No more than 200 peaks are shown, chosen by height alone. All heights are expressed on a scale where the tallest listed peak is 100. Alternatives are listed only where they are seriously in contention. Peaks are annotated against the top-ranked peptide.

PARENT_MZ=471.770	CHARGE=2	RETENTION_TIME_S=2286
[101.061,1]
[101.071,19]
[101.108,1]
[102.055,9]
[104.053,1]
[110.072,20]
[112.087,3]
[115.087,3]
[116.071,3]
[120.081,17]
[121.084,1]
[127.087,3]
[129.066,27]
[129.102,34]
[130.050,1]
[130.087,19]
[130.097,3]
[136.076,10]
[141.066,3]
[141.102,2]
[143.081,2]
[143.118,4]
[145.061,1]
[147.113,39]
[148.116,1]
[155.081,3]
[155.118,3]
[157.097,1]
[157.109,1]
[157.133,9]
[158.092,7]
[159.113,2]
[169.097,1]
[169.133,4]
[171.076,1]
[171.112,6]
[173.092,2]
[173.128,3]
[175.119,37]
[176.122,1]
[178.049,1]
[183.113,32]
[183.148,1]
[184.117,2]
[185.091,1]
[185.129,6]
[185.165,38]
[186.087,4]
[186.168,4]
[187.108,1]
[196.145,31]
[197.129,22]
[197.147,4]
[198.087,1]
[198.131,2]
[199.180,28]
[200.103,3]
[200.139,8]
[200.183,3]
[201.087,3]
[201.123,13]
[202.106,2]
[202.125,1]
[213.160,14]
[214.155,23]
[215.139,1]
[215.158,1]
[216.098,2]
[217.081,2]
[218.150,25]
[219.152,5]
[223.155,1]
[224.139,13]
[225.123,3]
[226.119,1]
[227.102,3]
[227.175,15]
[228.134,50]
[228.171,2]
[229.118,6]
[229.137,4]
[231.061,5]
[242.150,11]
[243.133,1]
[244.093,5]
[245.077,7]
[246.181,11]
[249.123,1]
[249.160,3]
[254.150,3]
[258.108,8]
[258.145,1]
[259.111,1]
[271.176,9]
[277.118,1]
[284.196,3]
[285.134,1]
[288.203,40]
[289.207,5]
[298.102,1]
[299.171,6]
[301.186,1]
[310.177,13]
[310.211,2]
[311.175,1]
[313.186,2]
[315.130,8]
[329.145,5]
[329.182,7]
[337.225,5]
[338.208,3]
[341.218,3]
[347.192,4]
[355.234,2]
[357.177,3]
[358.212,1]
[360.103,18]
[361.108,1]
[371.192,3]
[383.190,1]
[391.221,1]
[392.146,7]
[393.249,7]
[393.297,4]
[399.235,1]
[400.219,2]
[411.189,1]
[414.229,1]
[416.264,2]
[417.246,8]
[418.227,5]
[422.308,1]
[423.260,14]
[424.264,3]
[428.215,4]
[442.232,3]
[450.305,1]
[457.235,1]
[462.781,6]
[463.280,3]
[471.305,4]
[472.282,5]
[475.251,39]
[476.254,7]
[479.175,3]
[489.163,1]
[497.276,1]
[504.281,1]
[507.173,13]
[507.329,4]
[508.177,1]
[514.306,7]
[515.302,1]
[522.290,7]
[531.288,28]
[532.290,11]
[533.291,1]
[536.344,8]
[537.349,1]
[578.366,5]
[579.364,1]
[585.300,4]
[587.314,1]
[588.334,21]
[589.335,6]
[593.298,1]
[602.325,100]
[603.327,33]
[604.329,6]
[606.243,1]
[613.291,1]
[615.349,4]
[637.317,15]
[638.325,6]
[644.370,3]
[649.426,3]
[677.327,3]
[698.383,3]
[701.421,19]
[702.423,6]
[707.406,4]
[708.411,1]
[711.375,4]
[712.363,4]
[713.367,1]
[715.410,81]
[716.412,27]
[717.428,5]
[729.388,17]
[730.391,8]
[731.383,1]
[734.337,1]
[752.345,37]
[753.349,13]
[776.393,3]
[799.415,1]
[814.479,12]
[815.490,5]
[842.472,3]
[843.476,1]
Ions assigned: 101.071 a2; 102.055 imm E; 112.087 imm R-NH3; 129.066 b2; 157.109 y1-H2O; 158.092 y1-NH3; 175.119 y1; 176.122 y1 isotope; 200.139 a3; 228.134 b3; 229.137 b3 isotope; 271.176 y2-NH3; 284.196 int AVL; 288.203 y2; 289.207 y2 isotope; 299.171 int LAN; 315.130 int ANE; 341.218 b4; 355.234 int AVLA; 357.177 int NEL; 358.212 y6++; 399.235 y3-H2O; 400.219 y3-NH3; 417.246 y3; 428.215 int LANE; 531.288 y4; 532.290 y4 isotope; 533.291 y4 2nd isotope; 585.300 y5-NH3; 602.325 y5; 603.327 y5 isotope; 604.329 y5 2nd isotope; 698.383 y6-NH3; 715.410 y6; 716.412 y6 isotope; 814.479 y7; 815.490 y7 isotope
Candidates, best first:
1. GAVLANELR [near certain, 99%]
Theoretical neutral mass: 941.5294 Da; Share of listed intensity explained: 36%; Cleavages seen: 7 of 8; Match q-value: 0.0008; Protein: Eukaryotic translation initiation factor 3 subunit D-1 (eIF3d1, Q9VCK0); Protein positions: 425-433; Species: Drosophila melanogaster; Residues whose order the peaks leave open: G1-A2

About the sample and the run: Source species: Drosophila melanogaster. The proteins were cleaved with trypsin. Mass spectrometer: Q Exactive. Fragmentation method: HCD.